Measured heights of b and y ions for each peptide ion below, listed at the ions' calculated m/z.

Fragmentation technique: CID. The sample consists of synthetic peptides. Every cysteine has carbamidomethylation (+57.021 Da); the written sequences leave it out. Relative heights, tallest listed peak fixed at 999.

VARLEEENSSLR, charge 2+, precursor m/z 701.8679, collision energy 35
BEGIN PEAKS
288.203  63 y2+
327.214  300 b3+
353.180  48 y6++
375.235  67 y3+
440.298  154 b4+
462.267  142 y4+
471.238  222 b8++
482.223  49 y8++
558.270  107 b10++
569.341  999 b5+
576.310  698 y5+
616.815  261 y10++
652.334  121 y11++
698.383  49 b6+
705.353  55 y6+
827.426  655 b7+
834.395  788 y7+
941.469  168 b8+
963.438  380 y8+
1028.501  180 b9+
1076.522  760 y9+
1115.533  234 b10+
1228.617  333 b11+
END PEAKS

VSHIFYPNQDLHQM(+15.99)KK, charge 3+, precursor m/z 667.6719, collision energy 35
BEGIN PEAKS
187.108  1 b2+
219.129  1 b4++
275.208  9 y2+
275.655  9 y4++
324.167  140 b3+
344.184  19 y5++
374.195  3 b6++
400.726  81 y6++
422.243  32 y3+
437.251  111 b4+
458.239  14 y7++
479.743  11 b8++
522.269  19 y8++
543.772  12 b9++
550.302  24 y4+
579.290  31 y9++
584.319  136 b5+
627.817  169 y10++
687.361  42 y5+
709.348  248 y11++
726.357  26 b12++
747.382  70 b6+
782.882  999 y12++
790.386  17 b13++
800.445  29 y6+
839.424  565 y13++
844.435  12 b7+
863.904  22 b14++
907.954  76 y14++
915.472  26 y7+
951.470  14 y15++
958.478  7 b8+
1043.530  11 y8+
1086.537  3 b9+
1157.573  3 y9+
1201.564  21 b10+
1254.626  12 y10+
1314.648  6 b11+
1417.689  1 y11+
1564.758  1 y12+
END PEAKS

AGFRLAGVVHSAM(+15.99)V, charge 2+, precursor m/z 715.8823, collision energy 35
BEGIN PEAKS
265.122  61 y2+
276.134  1 b3+
336.159  26 y3+
337.193  11 b7++
386.727  4 b8++
408.208  1 y8++
423.191  61 y4+
432.235  34 b4+
436.261  18 b9++
500.268  8 y10++
504.791  216 b10++
545.319  33 b5+
548.307  289 b11++
560.250  318 y5+
578.319  20 y11++
583.825  325 b12++
616.357  135 b6+
651.853  24 y12++
657.343  999 b13++
659.318  254 y6+
673.378  37 b7+
680.364  52 y13++
758.387  13 y7+
772.446  404 b8+
815.408  79 y8+
871.515  673 b9+
886.445  24 y9+
999.529  26 y10+
1008.574  421 b10+
1095.606  83 b11+
1155.630  1 y11+
1166.643  97 b12+
1302.699  1 y12+
1313.678  2 b13+
END PEAKS

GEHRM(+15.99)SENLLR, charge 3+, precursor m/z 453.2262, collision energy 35
BEGIN PEAKS
175.119  141 y1+
187.071  96 b2+
201.147  23 y3++
240.619  72 b4++
258.169  8 y4++
288.203  192 y2+
314.137  101 b5++
324.130  113 b3+
357.653  112 b6++
366.206  18 y6++
401.287  189 y3+
422.174  538 b7++
479.196  213 b8++
480.231  73 b4+
515.330  515 y4+
517.774  711 y8++
535.738  244 b9++
586.304  999 y9++
592.280  124 b10++
627.267  54 b5+
644.373  122 y5+
714.299  8 b6+
731.405  103 y6+
843.341  6 b7+
878.440  22 y7+
957.384  2 b8+
END PEAKS